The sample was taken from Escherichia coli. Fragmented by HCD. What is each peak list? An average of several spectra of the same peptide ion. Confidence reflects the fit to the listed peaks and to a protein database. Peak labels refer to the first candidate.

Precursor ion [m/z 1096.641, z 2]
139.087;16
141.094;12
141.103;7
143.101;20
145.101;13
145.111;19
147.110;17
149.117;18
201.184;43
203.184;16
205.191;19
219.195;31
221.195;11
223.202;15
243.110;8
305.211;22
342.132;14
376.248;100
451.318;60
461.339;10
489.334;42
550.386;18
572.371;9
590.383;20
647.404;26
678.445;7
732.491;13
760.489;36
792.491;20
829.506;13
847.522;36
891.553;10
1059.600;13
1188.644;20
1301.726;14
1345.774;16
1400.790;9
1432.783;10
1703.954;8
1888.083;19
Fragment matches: 243.110: internal NQ, 305.211: intact tag, 342.132: internal PDE, 376.248: b1, 451.318: y1, 461.339: a2, 489.334: b2, 550.386: y2, 572.371: b3-H2O, 590.383: b3, 647.404: b4, 678.445: y3, 732.491: a5, 760.489: b5, 792.491: y4, 829.506: b6-H2O, 847.522: b6, 891.553: y5, 1059.600: b8, 1188.644: b9, 1301.726: b10, 1345.774: y9, 1400.790: b11, 1432.783: y10, 1703.954: y13
ID: (+304.21)-ALTGLSPDEIVNQVK(+304.21) [0.99]
Modified residues: an iTRAQ 8-plex tag on the N-terminus and an iTRAQ 8-plex tag on K15 | Chemical formula: C83[13C]14H166N24[15N]2O30 | Intensity explained: 67% | Source protein: NADH-quinone oxidoreductase subunit F (nuoF, P31979) | Location: 41-55 | Protein's organism: Escherichia coli